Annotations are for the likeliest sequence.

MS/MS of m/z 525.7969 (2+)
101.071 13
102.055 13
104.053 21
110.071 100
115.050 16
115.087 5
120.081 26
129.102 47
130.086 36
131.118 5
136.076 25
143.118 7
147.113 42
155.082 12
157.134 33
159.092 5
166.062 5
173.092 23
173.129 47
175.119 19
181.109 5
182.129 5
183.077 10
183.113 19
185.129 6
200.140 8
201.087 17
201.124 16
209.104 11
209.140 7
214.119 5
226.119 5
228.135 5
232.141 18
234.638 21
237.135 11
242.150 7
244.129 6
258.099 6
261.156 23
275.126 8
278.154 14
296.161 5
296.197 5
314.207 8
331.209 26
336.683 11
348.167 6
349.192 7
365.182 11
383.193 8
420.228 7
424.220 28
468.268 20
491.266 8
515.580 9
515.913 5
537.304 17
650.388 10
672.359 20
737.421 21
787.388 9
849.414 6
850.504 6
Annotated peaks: y1+ +K at 147.11 | y2+ +N at 261.16 | y3+ +Y at 424.22 | y4+ +I at 537.30 | y5+ +L at 650.39 | y6+ +S at 737.42 | y7+ +L at 850.50 | b2+ +EA at 201.09 | y1-H2O+ at 129.10 | y1-NH3+ at 130.09 | y2-NH3+ at 244.13 | b2-H2O+ at 183.08 | b3-H2O+ at 296.16 | b4-H2O+ at 383.19 | a1+ at 102.06 | a2+ at 173.09 | LSL-H2O internal at 296.20 | LSL internal at 314.21 | immonium Y at 136.08
Match: EALSLIYNK (0.99)
PTMs: none
Chemical formula: C48H79N11O15
Theoretical neutral mass: 1049.5757 Da
Error: +3.4 ppm
Intensity explained: 36%
Precursor neutral mass: 1049.579 Da
Stretches of unproven order: E1-A2

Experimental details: Cleavage enzyme: trypsin. Fragmented using HCD.